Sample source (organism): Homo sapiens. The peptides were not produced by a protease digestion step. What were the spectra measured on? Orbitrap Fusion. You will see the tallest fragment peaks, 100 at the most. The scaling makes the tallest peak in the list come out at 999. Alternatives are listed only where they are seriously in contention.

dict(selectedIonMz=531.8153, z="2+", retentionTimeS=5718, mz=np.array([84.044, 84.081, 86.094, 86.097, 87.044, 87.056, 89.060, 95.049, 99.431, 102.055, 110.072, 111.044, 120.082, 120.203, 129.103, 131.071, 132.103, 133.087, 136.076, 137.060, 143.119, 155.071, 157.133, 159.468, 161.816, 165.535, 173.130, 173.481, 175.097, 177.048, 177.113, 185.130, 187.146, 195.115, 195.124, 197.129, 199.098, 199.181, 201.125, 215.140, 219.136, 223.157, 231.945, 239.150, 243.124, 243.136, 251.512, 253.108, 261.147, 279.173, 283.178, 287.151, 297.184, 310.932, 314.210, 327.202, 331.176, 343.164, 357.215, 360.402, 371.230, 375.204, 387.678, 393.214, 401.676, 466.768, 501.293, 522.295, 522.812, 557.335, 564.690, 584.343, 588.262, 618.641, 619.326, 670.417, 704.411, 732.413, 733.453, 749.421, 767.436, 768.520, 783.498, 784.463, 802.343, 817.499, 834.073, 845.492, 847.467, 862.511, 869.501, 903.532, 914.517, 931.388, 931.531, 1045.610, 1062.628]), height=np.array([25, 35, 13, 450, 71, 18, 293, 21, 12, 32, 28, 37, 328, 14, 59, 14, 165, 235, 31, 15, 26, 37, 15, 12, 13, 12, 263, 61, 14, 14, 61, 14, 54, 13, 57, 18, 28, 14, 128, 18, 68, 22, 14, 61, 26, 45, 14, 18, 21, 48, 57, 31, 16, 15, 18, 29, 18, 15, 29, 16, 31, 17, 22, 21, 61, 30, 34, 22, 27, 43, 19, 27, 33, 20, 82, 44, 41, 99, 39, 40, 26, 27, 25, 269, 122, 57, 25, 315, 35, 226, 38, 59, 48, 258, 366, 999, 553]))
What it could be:
1. SLLKDLNFL | 0.99
PTMs: none
Calculated monoisotopic mass: 1061.6121 Da
Share of listed intensity explained: 43%
Cleavages seen: 6 of 8
From protein: Leucine-rich repeat-containing protein 28 (LRRC28, Q86X40)
Taxon: Homo sapiens
Measured neutral mass: 1061.616 Da
Order not shown by the fragments: S1-L2, K4-D5
Assigned peaks:
m/z 132.103: y1
m/z 279.173: y2
m/z 393.214: y3
m/z 749.421: y6
m/z 862.511: y7
m/z 201.125: b2
m/z 314.210: b3
m/z 557.335: b5
m/z 670.417: b6
m/z 784.463: b7
m/z 931.531: b8
m/z 375.204: y3-H2O
m/z 327.202: b6-NH3++
m/z 767.436: b7-NH3
m/z 173.130: a2
m/z 903.532: a8
m/z 522.812: precursor-H2O++
m/z 1062.628: precursor
m/z 343.164: DLN internal
m/z 357.215: LKD internal
m/z 84.081: immonium K-NH3
m/z 86.097: immonium L/I
m/z 87.056: immonium N
m/z 120.082: immonium F